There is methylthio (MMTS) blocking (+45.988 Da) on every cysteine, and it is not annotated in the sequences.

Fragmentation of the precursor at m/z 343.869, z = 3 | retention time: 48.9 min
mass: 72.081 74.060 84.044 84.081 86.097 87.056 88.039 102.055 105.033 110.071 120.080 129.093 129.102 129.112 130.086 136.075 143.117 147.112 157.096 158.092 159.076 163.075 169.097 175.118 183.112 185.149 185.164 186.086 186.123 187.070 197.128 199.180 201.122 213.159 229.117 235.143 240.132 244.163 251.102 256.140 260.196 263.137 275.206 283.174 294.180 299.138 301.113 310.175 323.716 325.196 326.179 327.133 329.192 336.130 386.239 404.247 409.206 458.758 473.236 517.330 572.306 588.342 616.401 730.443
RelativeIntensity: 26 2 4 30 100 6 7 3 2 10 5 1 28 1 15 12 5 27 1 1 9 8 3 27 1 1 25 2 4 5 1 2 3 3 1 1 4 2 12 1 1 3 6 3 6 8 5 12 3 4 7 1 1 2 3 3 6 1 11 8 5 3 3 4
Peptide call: IDANVIEKK (confidence 99%)
Modifications: none
Molecular formula: C45H80N12O15
Monoisotopic mass: 1028.5866 Da
Matched intensity: 56%
Bond coverage: 8 of 8
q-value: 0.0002
From protein: Uridine permease (FUI1, P38196)
Residues: 44-52
Protein's organism: Saccharomyces cerevisiae
Order not shown by the fragments: none
Fragment assignments: y(1) at 147.112, y(1)^2 at 74.060, y(2) at 275.206, y(3) at 404.247, y(4) at 517.330, y(5) at 616.401, y(6) at 730.443, y(8)^2 at 458.758, b(2) at 229.117, y(1)-H2O at 129.102, y(1)-NH3 at 130.086, y(3)-H2O at 386.239, a(2) at 201.122, internal DAN at 301.113, immonium V at 72.081, immonium E-H2O at 84.044, immonium K-NH3 at 84.081, immonium L/I at 86.097, immonium N at 87.056, immonium D at 88.039, immonium E at 102.055

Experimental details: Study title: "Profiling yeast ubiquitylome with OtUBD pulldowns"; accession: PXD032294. Species of origin: Saccharomyces cerevisiae. enzyme=trypsin. Acquisition was done on Q Exactive.